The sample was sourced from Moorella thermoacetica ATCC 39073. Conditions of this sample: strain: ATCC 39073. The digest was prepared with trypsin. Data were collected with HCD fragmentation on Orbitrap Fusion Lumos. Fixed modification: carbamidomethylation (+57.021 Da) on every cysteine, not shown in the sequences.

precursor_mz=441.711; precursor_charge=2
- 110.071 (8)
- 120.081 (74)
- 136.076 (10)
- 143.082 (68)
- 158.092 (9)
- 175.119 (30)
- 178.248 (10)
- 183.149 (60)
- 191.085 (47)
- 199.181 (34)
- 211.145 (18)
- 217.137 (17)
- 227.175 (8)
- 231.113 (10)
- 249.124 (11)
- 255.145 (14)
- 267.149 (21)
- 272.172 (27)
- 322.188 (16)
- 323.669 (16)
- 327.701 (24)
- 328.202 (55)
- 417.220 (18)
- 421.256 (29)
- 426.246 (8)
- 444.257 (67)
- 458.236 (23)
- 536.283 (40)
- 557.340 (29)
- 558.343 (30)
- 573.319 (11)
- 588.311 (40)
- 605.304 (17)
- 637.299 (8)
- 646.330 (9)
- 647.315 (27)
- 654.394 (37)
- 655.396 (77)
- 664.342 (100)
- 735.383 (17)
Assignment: SMQDVFR
ID confidence: 99%
Alternatives: nothing close
Molecular formula: C37H59N11O12S
Theoretical neutral mass: 881.4065 Da
Intensity explained: 34%
Bond coverage: 5 of 6
Measured neutral mass: 881.407 Da
Order not shown by the fragments: S1-M2
What each peak is: 664.342 -> y5, 120.081 -> Imm-F, 191.085 -> a2, 536.283 -> y4, 175.119 -> y1, 421.256 -> y3, 647.315 -> y5-NH3, 323.669 -> y5-H2O^2, 322.188 -> y2, 158.092 -> y1-NH3, 646.330 -> y5-H2O